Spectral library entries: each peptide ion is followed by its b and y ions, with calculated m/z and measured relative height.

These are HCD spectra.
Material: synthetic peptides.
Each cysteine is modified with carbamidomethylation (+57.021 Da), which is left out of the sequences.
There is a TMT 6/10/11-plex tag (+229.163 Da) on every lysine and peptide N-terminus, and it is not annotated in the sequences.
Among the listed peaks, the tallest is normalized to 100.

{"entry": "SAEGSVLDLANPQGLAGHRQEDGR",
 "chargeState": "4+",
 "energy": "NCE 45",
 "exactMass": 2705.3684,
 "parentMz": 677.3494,
 "ions": {"661.3354": [100, "b5"], "232.1404": [85, "y2"], "760.4039": [62, "b6"], "988.5148": [60, "b8"], "574.3034": [31, "b4"], "710.8557": [31, "y13++"], "662.3293": [27, "y12++"], "517.2819": [23, "b3"], "175.1190": [21, "y1"], "388.2393": [15, "b2"], "598.3000": [14, "y11++"], "317.2022": [11, "b1"], "767.8771": [10, "y14++"], "873.4879": [8, "b7"], "347.1674": [7, "y3"], "803.3956": [7, "y15++"], "604.2686": [6, "y5"], "513.2472": [4, "y9++"], "917.4512": [4, "y17++"], "1101.5989": [4, "b9"], "859.9377": [3, "y16++"], "1195.5927": [3, "y11"], "449.2179": [2, "y7++"], "476.2100": [2, "y4"], "477.7286": [2, "y8++"], "569.7892": [2, "y10++"], "474.2395": [1, "y13+++"]}}

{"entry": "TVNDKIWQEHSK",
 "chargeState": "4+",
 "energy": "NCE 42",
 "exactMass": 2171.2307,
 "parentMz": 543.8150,
 "ions": {"463.3078": [100, "y2"], "508.8107": [94, "b5++"], "565.3527": [70, "b6++"], "376.2757": [32, "y1"], "659.3562": [30, "b4"], "600.3667": [29, "y3"], "658.3923": [20, "b7++"], "300.6870": [17, "y3++"], "544.3292": [16, "b3"], "722.4216": [15, "b8++"], "331.2179": [12, "b1"], "430.2863": [12, "b2"], "729.4092": [12, "y4"], "786.9429": [8, "b9++"], "857.4678": [4, "y5"], "522.2772": [2, "y6++"], "1043.5471": [2, "y6"], "599.6614": [1, "b11+++"]}}

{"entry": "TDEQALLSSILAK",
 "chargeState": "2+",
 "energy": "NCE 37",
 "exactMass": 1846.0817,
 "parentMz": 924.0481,
 "ions": {"446.2448": [100, "b2"], "774.3831": [98, "b5"], "376.2757": [97, "y1"], "887.4672": [90, "b6"], "447.3128": [85, "y2"], "560.3969": [68, "y3"], "703.3460": [67, "b4"], "847.5450": [57, "y6"], "575.2874": [55, "b3"], "1000.5513": [46, "b7"], "960.6291": [35, "y7"], "760.5130": [31, "y5"], "331.2179": [24, "b1"], "673.4810": [21, "y4"], "1073.7131": [19, "y8"], "1087.5833": [19, "b8"], "1174.6154": [14, "b9"], "1144.7502": [13, "y9"], "1400.7834": [13, "b11"], "1287.6993": [9, "b10"], "1272.8088": [7, "y10"], "1471.8206": [6, "b12"], "1516.8784": [4, "y12"]}}

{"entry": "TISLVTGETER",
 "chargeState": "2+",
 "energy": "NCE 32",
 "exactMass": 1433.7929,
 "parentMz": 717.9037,
 "ions": {"175.1190": [100, "y1"], "991.5055": [83, "y9"], "644.4180": [78, "b4"], "743.4865": [76, "b5"], "331.2179": [70, "b1"], "1104.5895": [62, "y10"], "405.2092": [46, "y3"], "1030.5981": [46, "b8"], "1260.6885": [42, "b10"], "531.3340": [41, "b3"], "444.3019": [40, "b2"], "692.3210": [34, "y6"], "844.5341": [29, "b6"], "791.3893": [28, "y7"], "904.4734": [28, "y8"], "901.5556": [21, "b7"], "591.2733": [15, "y5"], "1131.6459": [13, "b9"], "304.1616": [6, "y2"]}}

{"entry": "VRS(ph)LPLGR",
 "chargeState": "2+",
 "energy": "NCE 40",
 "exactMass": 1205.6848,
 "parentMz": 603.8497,
 "ions": {"555.3613": [100, "y5"], "175.1190": [16, "y1"], "442.2773": [10, "y4"], "485.3397": [6, "b2"], "329.2386": [5, "b1"], "232.1404": [3, "y2"], "345.2245": [1, "y3"]}}

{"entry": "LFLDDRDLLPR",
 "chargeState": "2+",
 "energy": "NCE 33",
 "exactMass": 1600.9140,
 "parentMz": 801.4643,
 "ions": {"498.3398": [100, "y4"], "1104.5887": [66, "b7"], "833.4606": [61, "b5"], "718.4337": [58, "b4"], "769.4679": [55, "y6"], "343.2543": [50, "b1"], "175.1190": [43, "y1"], "272.1717": [30, "y2"], "613.3668": [29, "y5"], "884.4948": [27, "y7"], "665.8820": [24, "b9++"], "714.4084": [23, "b10++"], "552.7980": [11, "b7++"], "442.7511": [8, "y7++"], "490.3227": [8, "b2"], "603.4067": [8, "b3"], "989.5618": [7, "b6"], "385.2376": [6, "y6++"], "630.3408": [6, "y10++"]}}

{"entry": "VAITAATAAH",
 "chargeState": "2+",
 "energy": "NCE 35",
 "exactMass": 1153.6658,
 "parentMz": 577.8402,
 "ions": {"156.0768": [100, "y1"], "227.1139": [26, "y2"], "685.4446": [13, "b5"], "400.2757": [12, "b2"], "513.3598": [12, "b3"], "756.4817": [11, "b6"], "614.4075": [10, "b4"], "329.2386": [9, "b1"], "298.1510": [6, "y3"], "857.5294": [6, "b7"], "399.1987": [3, "y4"], "928.5665": [3, "b8"], "999.6036": [3, "b9"], "470.2358": [1, "y5"]}}

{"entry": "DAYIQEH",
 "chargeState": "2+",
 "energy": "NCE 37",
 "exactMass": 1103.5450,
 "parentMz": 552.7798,
 "ions": {"156.0768": [100, "y1"], "579.2976": [93, "b3"], "692.3817": [48, "b4"], "820.4402": [34, "b5"], "416.2343": [31, "b2"], "949.4828": [16, "b6"], "285.1194": [12, "y2"], "345.1971": [12, "b1"], "413.1779": [2, "y3"]}}

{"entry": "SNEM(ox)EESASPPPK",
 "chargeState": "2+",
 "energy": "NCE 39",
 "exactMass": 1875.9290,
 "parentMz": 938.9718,
 "ions": {"667.4340": [100, "y4"], "570.3813": [55, "y3"], "473.3285": [33, "y2"], "376.2757": [23, "y1"], "560.2878": [19, "b3"], "754.4661": [12, "y5"], "431.2452": [9, "b2"], "317.2022": [8, "b1"], "1210.5095": [7, "b9"], "912.5352": [5, "y7"], "707.3232": [4, "b4"], "836.3657": [4, "b5"], "965.4083": [4, "b6"], "1123.4775": [4, "b8"], "413.2552": [3, "y6++"], "825.5032": [3, "y6"], "1052.4404": [3, "b7"], "1170.6204": [1, "y9"]}}

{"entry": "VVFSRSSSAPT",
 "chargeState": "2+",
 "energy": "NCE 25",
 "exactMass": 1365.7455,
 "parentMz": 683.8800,
 "ions": {"217.1183": [100, "y2"], "575.8245": [74, "b9++"], "329.2386": [55, "b1"], "624.3509": [39, "b10++"], "1038.5215": [32, "y10"], "428.3070": [25, "b2"], "1150.6418": [20, "b9"], "540.3060": [19, "b8++"], "939.4531": [14, "y9"], "409.7579": [11, "b5++"], "453.2740": [11, "b6++"], "792.3846": [7, "y8"], "288.1554": [6, "y3"], "496.7899": [5, "b7++"], "705.3526": [3, "y7"], "1079.6046": [3, "b8"]}}

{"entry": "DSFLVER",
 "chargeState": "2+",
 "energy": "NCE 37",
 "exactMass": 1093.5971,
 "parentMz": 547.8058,
 "ions": {"175.1190": [100, "y1"], "692.3817": [92, "b4"], "579.2976": [69, "b3"], "750.4145": [51, "y6"], "791.4501": [37, "b5"], "345.1971": [24, "b1"], "920.4927": [22, "b6"], "432.2292": [18, "b2"], "663.3824": [7, "y5"], "304.1616": [6, "y2"], "403.2299": [5, "y3"], "516.3140": [5, "y4"]}}

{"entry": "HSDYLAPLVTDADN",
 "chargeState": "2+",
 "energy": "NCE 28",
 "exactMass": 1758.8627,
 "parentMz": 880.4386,
 "ions": {"916.4726": [100, "b6"], "845.4355": [34, "b5"], "507.2663": [23, "b7++"], "563.8083": [21, "b8++"], "1225.6779": [21, "b9"], "844.4047": [19, "y8"], "1126.6094": [17, "b8"], "535.1995": [15, "y5"], "613.3425": [11, "b9++"], "721.3799": [11, "b11++"], "732.3514": [9, "b4"], "569.2881": [8, "b3"], "248.0877": [7, "y2"], "915.4418": [7, "y9"], "814.4119": [6, "b13++"], "319.1248": [5, "y3"], "634.2679": [5, "y6"], "663.8664": [5, "b10++"], "133.0608": [4, "y1"], "367.2291": [3, "b1"], "434.1518": [3, "y4"], "756.8984": [3, "b12++"], "1326.7255": [3, "b10"], "1441.7524": [3, "b11"], "1512.7896": [2, "b12"], "1013.5254": [1, "b7"]}}

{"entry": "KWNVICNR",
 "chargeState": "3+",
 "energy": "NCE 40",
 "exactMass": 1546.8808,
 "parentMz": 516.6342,
 "ions": {"444.2788": [100, "b3++"], "175.1190": [61, "y1"], "493.8130": [61, "b4++"], "550.3550": [31, "b5++"], "961.4672": [31, "y7"], "562.2766": [27, "y4"], "294.2177": [22, "b1++"], "449.1925": [18, "y3"], "775.3879": [18, "y6"], "661.3450": [15, "y5"], "387.2574": [14, "b2++"], "687.3918": [14, "b7++"], "630.3704": [11, "b6++"], "289.1619": [9, "y2"], "587.4281": [7, "b1"], "887.5504": [7, "b3"], "986.6188": [4, "b4"]}}